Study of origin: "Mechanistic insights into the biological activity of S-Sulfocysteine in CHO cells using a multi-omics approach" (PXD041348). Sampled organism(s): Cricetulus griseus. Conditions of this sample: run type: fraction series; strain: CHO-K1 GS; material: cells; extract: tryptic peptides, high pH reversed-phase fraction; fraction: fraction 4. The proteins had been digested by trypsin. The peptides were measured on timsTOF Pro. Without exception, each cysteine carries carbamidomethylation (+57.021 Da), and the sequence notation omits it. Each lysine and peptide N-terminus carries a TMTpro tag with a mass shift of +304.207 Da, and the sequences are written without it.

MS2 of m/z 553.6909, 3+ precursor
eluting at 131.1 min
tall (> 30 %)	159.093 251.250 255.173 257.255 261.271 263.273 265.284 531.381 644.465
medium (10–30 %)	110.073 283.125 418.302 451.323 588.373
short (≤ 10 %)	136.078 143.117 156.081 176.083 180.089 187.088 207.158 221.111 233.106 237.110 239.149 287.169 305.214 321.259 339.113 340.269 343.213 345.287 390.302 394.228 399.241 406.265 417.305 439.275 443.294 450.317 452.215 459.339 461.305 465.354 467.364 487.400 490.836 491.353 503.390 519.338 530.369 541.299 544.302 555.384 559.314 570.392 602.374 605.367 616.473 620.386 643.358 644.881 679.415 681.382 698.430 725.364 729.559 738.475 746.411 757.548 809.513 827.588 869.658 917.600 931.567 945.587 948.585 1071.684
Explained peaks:
159.093  immonium W
644.465  b3
531.381  b2
110.073  immonium H
418.302  b1
588.373  y2
451.323  y1
757.548  b4
503.390  a2
616.473  a3
305.214  tag ion
698.430  y3-H2O
390.302  a1
1071.684  b6
Sequence: LLLIWQHK
Confidence: high
Modified residues: only the fixed ones
Formula: C68[13C]14H133N15[15N]4O16
Calculated monoisotopic mass: 1658.0529 Da
Explained intensity: 25%
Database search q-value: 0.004
Protein's organism: Cricetulus griseus
Residues the ladder does not order: W5-Q6